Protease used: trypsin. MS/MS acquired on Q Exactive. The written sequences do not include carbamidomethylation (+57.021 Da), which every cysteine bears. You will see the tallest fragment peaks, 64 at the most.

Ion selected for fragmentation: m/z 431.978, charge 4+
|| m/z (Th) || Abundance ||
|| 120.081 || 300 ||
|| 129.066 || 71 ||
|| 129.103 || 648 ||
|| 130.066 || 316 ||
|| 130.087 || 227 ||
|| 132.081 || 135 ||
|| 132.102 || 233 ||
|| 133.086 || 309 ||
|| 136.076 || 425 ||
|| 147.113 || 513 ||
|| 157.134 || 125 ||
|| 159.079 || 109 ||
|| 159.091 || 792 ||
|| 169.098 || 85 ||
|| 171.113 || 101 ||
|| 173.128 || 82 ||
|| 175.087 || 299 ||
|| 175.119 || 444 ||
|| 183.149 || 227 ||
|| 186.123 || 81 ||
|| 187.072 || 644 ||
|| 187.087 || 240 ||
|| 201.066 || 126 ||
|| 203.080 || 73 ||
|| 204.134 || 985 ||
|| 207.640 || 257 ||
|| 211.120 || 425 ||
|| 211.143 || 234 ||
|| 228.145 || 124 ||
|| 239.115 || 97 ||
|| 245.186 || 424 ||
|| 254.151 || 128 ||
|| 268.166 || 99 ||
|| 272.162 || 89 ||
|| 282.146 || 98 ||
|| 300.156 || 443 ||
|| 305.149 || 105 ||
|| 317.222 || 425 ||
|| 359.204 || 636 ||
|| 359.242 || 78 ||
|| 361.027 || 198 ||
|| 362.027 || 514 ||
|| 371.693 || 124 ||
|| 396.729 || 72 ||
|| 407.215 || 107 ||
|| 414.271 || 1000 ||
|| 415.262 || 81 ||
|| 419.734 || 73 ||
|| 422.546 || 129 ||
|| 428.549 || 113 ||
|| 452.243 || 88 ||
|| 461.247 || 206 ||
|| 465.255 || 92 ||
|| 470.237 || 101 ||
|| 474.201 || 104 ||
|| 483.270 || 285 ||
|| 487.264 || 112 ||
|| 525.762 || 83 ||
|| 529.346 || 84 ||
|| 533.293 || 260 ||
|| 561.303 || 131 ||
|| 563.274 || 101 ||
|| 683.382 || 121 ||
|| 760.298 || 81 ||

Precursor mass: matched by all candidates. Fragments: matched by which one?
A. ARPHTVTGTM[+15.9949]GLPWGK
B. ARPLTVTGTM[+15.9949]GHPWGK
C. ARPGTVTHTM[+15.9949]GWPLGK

Best fit: C
Count the b and y ions that match: 6 for A, 4 for B and 11 for C.

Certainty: near certain, 99%
Ions assigned:
147.113	y1
204.134	y2
317.222	y3
414.271	y4
207.640	y4++
228.145	b2
483.270	b5
683.382	b7
461.247	b9++
563.274	b11++
470.237	b13+++
129.103	y1-H2O
130.087	y1-NH3
186.123	y2-H2O
211.120	b2-NH3
465.255	b5-H2O
452.243	b9-H2O++
525.762	b10-H2O++
268.166	internal PLG
159.091	W immonium